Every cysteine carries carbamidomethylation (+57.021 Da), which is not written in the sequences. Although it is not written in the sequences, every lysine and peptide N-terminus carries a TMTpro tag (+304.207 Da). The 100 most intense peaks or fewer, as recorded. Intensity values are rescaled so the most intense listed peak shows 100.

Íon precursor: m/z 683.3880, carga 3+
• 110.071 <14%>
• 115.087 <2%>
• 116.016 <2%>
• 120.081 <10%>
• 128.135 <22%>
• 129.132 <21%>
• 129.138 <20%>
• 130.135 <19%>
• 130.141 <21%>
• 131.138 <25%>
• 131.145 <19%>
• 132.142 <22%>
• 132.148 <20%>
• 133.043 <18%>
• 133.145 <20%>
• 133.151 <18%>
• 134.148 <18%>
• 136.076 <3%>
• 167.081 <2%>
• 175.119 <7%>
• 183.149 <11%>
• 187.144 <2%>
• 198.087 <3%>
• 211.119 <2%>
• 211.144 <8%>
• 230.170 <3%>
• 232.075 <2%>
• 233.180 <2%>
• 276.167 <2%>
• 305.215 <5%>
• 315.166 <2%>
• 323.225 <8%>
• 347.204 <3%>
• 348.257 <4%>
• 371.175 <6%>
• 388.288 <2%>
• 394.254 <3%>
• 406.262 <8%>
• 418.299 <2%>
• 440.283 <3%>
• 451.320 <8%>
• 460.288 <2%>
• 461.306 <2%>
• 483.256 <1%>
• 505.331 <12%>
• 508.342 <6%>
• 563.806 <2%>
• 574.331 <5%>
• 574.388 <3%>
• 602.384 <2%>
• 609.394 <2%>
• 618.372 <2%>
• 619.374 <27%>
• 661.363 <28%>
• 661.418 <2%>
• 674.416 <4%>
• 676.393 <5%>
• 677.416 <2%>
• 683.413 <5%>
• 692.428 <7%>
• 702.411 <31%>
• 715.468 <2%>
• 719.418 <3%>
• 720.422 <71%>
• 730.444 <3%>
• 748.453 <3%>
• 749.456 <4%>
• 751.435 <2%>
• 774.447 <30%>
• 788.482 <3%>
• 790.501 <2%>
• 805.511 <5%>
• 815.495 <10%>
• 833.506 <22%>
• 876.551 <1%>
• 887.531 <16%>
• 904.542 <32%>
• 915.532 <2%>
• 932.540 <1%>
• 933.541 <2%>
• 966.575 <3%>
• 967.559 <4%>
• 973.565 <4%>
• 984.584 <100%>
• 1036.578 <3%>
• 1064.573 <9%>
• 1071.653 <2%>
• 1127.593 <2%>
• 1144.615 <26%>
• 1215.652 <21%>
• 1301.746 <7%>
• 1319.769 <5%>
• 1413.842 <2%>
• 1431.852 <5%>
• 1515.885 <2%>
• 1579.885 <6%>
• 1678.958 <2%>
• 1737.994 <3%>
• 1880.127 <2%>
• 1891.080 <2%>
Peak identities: 128.135 = reporter ion; 129.132 = reporter ion; 129.138 = reporter ion; 130.135 = reporter ion; 130.141 = reporter ion; 131.138 = reporter ion; 131.145 = reporter ion; 132.142 = reporter ion; 132.148 = reporter ion; 133.043 = immonium C(cam); 133.145 = reporter ion; 133.151 = reporter ion; 134.148 = reporter ion; 175.119 = y(1); 183.149 = int(PL-CO); 211.144 = int(PL); 232.075 = int(AC); 276.167 = y(2); 305.215 = cleaved tag; 315.166 = int(VNT); 347.204 = y(3); 371.175 = int(CPL); 406.262 = b(1); 460.288 = y(4); 505.331 = b(2); 563.806 = y(10)-H2O++; 574.331 = y(5); 619.374 = b(3); 661.363 = y(6); 692.428 = a(4); 702.411 = b(4)-H2O; 720.422 = b(4); 774.447 = y(7); 805.511 = a(5); 815.495 = b(5)-H2O; 833.506 = b(5); 876.551 = a(6); 887.531 = y(8); 904.542 = b(6); 966.575 = y(9)-H2O; 967.559 = y(9)-NH3; 984.584 = y(9); 1036.578 = a(7); 1064.573 = b(7); 1127.593 = y(10)-NH3; 1144.615 = y(10); 1215.652 = y(11)
Best hit: TVNTLACPLLSNLATR
ID confidence: 99%
Modifications: only the fixed ones
Elemental formula: C82[13C]7H155N23[15N]2O27S
Theoretical neutral mass: 2047.1421 Da
Precursor error: +0.1 ppm
Share of listed intensity explained: 82%
Protein match: Semaphorin 4B (Sema4b, F1LSV0)
Species: Rattus norvegicus
Peptide ends: one end was not made by the enzyme
Order taken from the database: none

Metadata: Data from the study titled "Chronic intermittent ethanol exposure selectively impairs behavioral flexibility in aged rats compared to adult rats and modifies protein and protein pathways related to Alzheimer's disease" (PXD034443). The sample was taken from Rattus norvegicus. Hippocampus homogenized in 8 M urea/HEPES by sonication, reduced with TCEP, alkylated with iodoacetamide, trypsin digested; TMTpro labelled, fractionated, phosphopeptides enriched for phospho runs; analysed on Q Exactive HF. Experimental condition: material: hippocampus; time: aged (70 weeks old at start); tmt mix: ethanol gavage and water gavage rats; fraction: 5. The protein sample was treated with trypsin for digestion. Mass spectrometer used: Q Exactive HF.